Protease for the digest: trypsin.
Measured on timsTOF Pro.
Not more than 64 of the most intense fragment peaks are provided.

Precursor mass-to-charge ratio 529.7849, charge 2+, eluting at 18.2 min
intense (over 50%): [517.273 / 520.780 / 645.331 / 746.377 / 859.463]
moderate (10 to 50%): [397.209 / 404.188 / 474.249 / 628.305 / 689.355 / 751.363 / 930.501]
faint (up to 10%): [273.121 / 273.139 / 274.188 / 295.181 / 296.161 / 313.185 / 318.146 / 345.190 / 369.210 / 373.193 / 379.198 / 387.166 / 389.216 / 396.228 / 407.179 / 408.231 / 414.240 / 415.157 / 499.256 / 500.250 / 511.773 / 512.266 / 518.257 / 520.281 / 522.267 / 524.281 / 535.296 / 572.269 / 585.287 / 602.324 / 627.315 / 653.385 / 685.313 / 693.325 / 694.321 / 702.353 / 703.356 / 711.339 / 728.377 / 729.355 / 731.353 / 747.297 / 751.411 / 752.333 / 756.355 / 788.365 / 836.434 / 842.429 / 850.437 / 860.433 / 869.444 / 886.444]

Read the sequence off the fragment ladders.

Precursor: m/z 529.7849; charge: 2+; neutral mass: 1057.555 Da.

y-ion series, C-terminus onward, starting at 19.018 (water plus a proton):
y? 404.188: +385.170 = an unresolved gap
y? 517.273: +113.085 = L/I
y? 645.331: +128.058 = Q
y? 746.377: +101.046 = T
y? 859.463: +113.086 = L/I
y? 930.501: +71.038 = A
From the last y ion up to MH+: 128.06 = Q

Result: QALTQL[385.170], incomplete where a mass is shown. Mass does not tell L from I, so L stands for either.

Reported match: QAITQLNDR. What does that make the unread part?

The gap of 385.170 is NDR, calculated 385.171.
Peptide mass: 1057.552 Da (calculated).

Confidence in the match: 99%
Ion assignments: y2-NH3 (273.121), b3-NH3 (296.161), b3 (313.185), y3-NH3 (387.166), b4-H2O (396.228), b4-NH3 (397.209), y3 (404.188), y4-NH3 (500.250), y4 (517.273), prec-H2O 2+ (520.780), b5-H2O (524.281), y5-H2O (627.315), y5-NH3 (628.305), y5 (645.331), y6-NH3 (729.355), y6 (746.377), b7-H2O (751.411), y7-NH3 (842.429), y7 (859.463), y8 (930.501)